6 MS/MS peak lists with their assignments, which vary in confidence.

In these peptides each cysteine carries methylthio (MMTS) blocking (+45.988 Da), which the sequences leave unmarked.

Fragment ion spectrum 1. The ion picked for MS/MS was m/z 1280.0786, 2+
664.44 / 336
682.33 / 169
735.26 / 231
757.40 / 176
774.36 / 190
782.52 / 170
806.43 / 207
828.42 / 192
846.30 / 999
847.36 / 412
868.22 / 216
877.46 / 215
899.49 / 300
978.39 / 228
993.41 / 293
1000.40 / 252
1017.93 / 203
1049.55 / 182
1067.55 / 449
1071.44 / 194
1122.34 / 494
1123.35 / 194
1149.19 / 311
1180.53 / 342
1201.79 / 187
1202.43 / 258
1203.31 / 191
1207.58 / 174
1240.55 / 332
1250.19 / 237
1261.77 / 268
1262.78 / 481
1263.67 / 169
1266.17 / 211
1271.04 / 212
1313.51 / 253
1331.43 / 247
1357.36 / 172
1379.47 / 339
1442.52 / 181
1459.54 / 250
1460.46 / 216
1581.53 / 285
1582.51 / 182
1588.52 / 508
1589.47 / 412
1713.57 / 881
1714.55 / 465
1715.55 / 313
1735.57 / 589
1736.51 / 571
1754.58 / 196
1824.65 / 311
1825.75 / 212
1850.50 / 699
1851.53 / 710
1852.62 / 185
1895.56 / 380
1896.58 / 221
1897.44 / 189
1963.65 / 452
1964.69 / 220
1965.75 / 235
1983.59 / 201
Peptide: LCYVALDFEQEMATAAASTSLEK with a sodium ion in place of a proton (+21.982 Da) (unlocalised)
Confidence in the match: 90%
Interpreted peaks:
664.44  y6
735.26  y7
806.43  y8
868.22  y16(2+)
877.46  y9
978.39  y10
1017.93  y19(2+)
1049.55  y11
1067.55  y20(2+)
1122.34  b9
1123.35  b9 13C
1149.19  y21(2+)
1180.53  y12
1250.19  b10
1271.04  prec-H2O(2+)
1379.47  b11
1581.53  b13
1582.51  b13 13C
1588.52  y15
1589.47  y15 13C
1735.57  y16
1736.51  y16 13C
1824.65  b16
1825.75  b16 13C
1850.50  y17
1851.53  y17 13C
1895.56  b17
1896.58  b17 13C
1963.65  y18

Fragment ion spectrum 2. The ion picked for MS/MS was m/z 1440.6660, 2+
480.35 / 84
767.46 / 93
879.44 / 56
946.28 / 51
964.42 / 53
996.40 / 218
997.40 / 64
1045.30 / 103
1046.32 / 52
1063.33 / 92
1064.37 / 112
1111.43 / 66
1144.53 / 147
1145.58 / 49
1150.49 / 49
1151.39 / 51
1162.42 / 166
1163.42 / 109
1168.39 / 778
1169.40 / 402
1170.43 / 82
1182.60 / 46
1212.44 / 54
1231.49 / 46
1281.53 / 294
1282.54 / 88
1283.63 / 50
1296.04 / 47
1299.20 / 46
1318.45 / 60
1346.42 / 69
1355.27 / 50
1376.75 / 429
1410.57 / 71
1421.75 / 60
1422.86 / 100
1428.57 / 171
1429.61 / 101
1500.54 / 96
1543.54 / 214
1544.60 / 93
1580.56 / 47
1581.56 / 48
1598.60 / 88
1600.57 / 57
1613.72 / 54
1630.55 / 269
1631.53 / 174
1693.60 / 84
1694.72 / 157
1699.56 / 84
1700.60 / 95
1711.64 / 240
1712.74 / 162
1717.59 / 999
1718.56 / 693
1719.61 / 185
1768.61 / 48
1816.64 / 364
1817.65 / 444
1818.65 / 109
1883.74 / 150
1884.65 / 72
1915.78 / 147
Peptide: GILGYTEDDVVSSDFIGDTQSSIFDAK picked at isotope +1
Confidence in the match: 90%
PTMs: none | Organism: Bemisia tabaci
Interpreted peaks:
946.28  b9-H2O
964.42  b9
996.40  y9
997.40  y9 13C
1045.30  b10-H2O
1063.33  b10
1064.37  y20-H2O(2+)
1111.43  y10
1144.53  b11-H2O
1145.58  b11-H2O 13C
1150.49  y11-H2O
1151.39  y11-NH3
1162.42  b11
1163.42  b11 13C
1168.39  y11
1169.40  y11 13C
1231.49  b12-H2O
1281.53  y12
1282.54  y12 13C
1318.45  b13-H2O
1355.27  y25(2+)
1410.57  y13-H2O
1428.57  y13
1429.61  y13 13C
1543.54  y14
1544.60  y14 13C
1580.56  b15-H2O
1598.60  b15
1613.72  y15-NH3
1630.55  y15
1631.53  y15 13C
1693.60  b16-H2O
1699.56  y16-H2O
1711.64  b16
1712.74  b16 13C
1717.59  y16
1718.56  y16 13C
1768.61  b17
1816.64  y17
1817.65  y17 13C
1883.74  b18
1884.65  b18 13C
1915.78  y18

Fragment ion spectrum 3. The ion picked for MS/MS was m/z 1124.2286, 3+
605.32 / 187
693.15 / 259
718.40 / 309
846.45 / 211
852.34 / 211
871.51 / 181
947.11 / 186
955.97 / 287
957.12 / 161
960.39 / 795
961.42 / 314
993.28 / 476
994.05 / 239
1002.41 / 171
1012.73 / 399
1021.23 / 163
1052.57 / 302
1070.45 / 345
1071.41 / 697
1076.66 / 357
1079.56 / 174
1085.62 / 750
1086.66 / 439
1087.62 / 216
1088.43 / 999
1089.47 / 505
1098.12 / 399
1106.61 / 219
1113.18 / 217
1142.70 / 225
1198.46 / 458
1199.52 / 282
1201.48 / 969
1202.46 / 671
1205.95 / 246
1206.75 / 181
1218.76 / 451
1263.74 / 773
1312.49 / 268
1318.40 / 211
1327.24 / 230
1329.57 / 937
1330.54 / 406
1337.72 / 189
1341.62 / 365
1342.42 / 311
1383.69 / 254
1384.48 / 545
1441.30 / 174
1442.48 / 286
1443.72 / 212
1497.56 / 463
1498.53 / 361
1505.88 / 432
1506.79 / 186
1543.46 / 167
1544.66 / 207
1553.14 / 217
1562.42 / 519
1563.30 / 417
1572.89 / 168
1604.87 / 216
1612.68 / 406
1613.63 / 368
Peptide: ILNFHMNSLQWIDQSTLQIQNQLDEITK
Confidence in the match: 90%
PTMs: none | Precursor mass error: -11.5 ppm | Organism: Bemisia tabaci
Interpreted peaks:
605.32  y5
718.40  y6
846.45  y7
852.34  b7-H2O
955.97  b16-H2O(2+) or y24-H2O(3+)
960.39  y8
961.42  y8 13C
1021.23  b17(2+)
1070.45  b9
1085.62  b18(2+)
1088.43  y9
1089.47  y9 13C
1198.46  b10
1199.52  b10 13C
1201.48  y10
1202.46  y10 13C
1205.95  b20(2+)
1312.49  y11-NH3
1327.24  b22(2+)
1329.57  y11
1330.54  y11 13C
1383.69  b23(2+)
1384.48  b11
1441.30  b24(2+)
1442.48  y24(2+) or y12
1497.56  b12
1498.53  b12 13C
1505.88  b25(2+)
1553.14  b26-H2O(2+)
1562.42  b26(2+)
1572.89  y26(2+)
1612.68  b13 or b27(2+)

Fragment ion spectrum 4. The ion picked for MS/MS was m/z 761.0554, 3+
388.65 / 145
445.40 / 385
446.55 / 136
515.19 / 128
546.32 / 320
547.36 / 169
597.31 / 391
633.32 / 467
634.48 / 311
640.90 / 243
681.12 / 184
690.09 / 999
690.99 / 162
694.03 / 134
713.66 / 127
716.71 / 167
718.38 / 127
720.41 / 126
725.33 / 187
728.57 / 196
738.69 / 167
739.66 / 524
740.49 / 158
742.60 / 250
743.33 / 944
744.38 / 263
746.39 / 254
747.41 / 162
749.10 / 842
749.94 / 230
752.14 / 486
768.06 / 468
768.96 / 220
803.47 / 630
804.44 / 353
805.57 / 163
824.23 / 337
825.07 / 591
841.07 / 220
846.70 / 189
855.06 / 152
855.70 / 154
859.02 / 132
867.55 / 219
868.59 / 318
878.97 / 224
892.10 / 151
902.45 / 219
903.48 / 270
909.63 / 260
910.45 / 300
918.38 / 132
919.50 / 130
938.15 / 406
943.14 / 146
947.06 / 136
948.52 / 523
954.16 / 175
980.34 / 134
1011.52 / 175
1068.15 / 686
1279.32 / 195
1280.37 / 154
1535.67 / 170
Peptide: no peptide assigned

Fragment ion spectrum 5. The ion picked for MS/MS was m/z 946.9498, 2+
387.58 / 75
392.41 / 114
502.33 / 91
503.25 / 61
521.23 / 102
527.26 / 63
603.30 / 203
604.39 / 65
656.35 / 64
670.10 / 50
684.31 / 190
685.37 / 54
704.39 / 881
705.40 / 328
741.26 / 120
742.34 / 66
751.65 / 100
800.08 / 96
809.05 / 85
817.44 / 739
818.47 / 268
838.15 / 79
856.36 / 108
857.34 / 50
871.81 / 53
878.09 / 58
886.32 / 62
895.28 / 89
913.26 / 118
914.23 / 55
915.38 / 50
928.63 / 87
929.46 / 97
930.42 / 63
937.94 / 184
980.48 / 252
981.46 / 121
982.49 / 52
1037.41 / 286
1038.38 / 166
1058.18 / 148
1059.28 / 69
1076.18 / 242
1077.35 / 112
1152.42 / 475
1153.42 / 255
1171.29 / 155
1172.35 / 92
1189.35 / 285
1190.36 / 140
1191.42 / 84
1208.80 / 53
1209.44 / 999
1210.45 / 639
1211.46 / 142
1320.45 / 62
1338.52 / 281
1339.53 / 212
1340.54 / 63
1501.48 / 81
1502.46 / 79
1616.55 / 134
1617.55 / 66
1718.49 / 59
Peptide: LYDYEGN[+0.9840]GYITTDVLR
Confidence in the match: 98%
PTMs: deamidation on N7 | Precursor mass error: +0.6 ppm | Organism: Bemisia tabaci
Interpreted peaks:
502.33  y4
527.26  a4
603.30  y5
604.39  y5 13C
656.35  a5
684.31  b5
685.37  b5 13C
704.39  y6
705.40  y6 13C
741.26  b6
742.34  b6 13C
751.65  y13(2+)
809.05  y14(2+)
817.44  y7
818.47  y7 13C
838.15  b7-H2O
856.36  b7
857.34  b7 13C
895.28  b8-H2O
913.26  b8
914.23  b8 13C
937.94  prec-H2O(2+)
980.48  y8
981.46  y8 13C
1037.41  y9
1038.38  y9 13C
1058.18  b9-H2O
1076.18  b9
1077.35  b9 13C
1152.42  y10
1153.42  y10 13C
1171.29  b10-H2O
1189.35  b10
1190.36  b10 13C
1209.44  y11
1210.45  y11 13C
1320.45  y12-H2O
1338.52  y12
1339.53  y12 13C
1501.48  y13
1502.46  y13 13C
1616.55  y14
1617.55  y14 13C
1718.49  b15

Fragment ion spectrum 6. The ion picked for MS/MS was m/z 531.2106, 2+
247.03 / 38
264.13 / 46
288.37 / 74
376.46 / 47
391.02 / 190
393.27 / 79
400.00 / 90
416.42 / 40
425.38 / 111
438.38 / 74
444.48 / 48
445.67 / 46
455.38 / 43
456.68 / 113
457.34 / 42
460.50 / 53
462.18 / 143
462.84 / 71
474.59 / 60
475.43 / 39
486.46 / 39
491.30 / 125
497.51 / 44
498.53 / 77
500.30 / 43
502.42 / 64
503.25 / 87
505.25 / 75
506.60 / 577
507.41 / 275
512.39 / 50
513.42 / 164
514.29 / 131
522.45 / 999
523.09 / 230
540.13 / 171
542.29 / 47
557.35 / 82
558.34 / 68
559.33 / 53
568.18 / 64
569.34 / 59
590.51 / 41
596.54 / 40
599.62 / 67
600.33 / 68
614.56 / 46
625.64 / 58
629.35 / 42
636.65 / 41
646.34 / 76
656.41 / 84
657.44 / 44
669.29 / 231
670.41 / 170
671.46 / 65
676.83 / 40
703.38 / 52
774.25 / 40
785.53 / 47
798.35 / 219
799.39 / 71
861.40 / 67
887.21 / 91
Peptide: CNEEDHLR
Confidence in the match: 99%
PTMs: only the fixed ones | Precursor mass error: +0.0 ppm
Interpreted peaks:
247.03  b2-NH3
264.13  b2
288.37  y2
393.27  b3
400.00  y6(2+)
425.38  y3
456.68  y7(2+)
522.45  prec-H2O(2+)
540.13  y4
669.29  y5
774.25  b6
798.35  y6
799.39  y6 13C
887.21  b7

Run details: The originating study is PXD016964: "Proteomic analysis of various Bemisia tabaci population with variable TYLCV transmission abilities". Species of origin: Bemisia tabaci. Whole-body proteomes of nine laboratory-reared whitefly populations from two cryptic species (MEAM1 and MED) differing in their ability to transmit Tomato yellow leaf curl virus were compared. The aim was to find insect and bacterial symbiont proteins associated with efficient virus transmission, with three biological and three technical replicates per population. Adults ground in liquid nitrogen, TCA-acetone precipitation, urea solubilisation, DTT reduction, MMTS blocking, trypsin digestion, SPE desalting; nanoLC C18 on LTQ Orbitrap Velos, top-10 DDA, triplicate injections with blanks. Experimental condition: material: whole adult insects; medium: cotton seedlings. For digestion, trypsin was used. Instrument: LTQ Orbitrap Velos. Fragments were measured at unit resolution, so match them within 0.5 m/z.